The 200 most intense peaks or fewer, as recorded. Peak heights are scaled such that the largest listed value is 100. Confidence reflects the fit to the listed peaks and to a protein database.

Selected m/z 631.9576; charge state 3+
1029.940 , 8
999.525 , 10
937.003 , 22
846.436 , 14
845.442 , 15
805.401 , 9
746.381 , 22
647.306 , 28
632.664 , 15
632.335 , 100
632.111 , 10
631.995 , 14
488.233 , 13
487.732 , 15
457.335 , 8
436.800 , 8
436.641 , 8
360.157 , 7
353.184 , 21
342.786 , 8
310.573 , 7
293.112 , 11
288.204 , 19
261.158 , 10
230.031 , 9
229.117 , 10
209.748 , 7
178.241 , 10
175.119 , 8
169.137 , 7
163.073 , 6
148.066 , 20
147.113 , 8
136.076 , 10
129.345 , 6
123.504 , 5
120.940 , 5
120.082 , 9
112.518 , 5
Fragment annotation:
y1 175.119
y2 288.204
y5 647.306
y6 746.381
y7 845.442
b2 229.117
y8-H2O 2+ 487.732
Imm-F 120.082
Imm-Y 136.076
y8-H2O 2+ iso1 488.233
ID: LDFYEYAM[Oxidation]VVEDDLR (confidence 0.90)
Mods: oxidation on M8 | Calculated monoisotopic mass: 1892.8502 Da | Mass error: +0.4 ppm | Explained intensity: 28% | Bonds covered: 6 of 14 | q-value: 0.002 | Organism: Caenorhabditis elegans | Stretches of unproven order: L1-D2, F3-M8, E11-D13

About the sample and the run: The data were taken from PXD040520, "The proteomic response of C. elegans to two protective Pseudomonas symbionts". The origin of the sample is Caenorhabditis elegans. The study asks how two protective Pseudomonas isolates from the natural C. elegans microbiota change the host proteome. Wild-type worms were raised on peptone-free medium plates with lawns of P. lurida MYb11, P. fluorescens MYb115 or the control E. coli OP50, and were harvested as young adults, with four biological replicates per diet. The sample: material: whole body; genotype: wild type; treatment: Pseudomonas lurida MYb11; time: 12 h post L4 (young adult); medium: peptone-free medium plates. The enzyme used for digestion was trypsin. Acquisition: HCD on Orbitrap Fusion Lumos.